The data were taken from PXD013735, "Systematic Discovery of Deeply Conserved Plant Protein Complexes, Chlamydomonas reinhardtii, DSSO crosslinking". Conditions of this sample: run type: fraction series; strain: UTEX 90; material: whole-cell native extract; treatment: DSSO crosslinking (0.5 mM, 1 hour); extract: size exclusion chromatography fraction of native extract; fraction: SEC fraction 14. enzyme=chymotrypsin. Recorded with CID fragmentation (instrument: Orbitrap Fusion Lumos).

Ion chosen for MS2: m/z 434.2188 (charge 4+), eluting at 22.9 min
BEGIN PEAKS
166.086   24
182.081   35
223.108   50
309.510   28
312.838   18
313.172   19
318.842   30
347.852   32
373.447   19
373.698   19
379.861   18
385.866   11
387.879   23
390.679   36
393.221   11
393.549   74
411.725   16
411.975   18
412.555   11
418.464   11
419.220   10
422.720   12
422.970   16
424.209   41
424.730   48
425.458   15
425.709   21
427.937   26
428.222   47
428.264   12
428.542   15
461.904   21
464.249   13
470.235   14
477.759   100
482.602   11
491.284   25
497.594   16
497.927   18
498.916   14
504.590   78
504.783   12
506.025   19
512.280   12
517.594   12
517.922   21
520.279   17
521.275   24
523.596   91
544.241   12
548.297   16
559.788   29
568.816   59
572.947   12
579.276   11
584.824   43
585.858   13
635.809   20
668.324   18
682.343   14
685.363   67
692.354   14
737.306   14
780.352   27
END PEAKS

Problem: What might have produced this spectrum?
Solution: SHKRASSTVSNDIQGF (0.99)

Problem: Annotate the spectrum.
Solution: 166.086 y1; 223.108 y2; 318.842 b9+++; 347.852 b10+++; 385.866 b11+++; 419.220 b8-H2O++; 424.209 b12+++; 428.222 b8++; 461.904 b13+++; 464.249 y4; 477.759 b9++; 491.284 b4-H2O; 504.590 b14+++; 521.275 b10++; 523.596 b15+++; 579.276 y5; 635.809 b12++; 692.354 b13++; 780.352 y7

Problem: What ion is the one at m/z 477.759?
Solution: m/z 477.759 is labelled b9++, which refers to the first 9 residues (SHKRASSTV), charge 2+.

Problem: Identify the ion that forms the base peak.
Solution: Identity of m/z 477.759: b9++ - the first 9 residues (SHKRASSTV), charge 2+.

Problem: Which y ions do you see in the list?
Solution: y1, y2, y4, y5 and y7.

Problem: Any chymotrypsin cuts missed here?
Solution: Zero.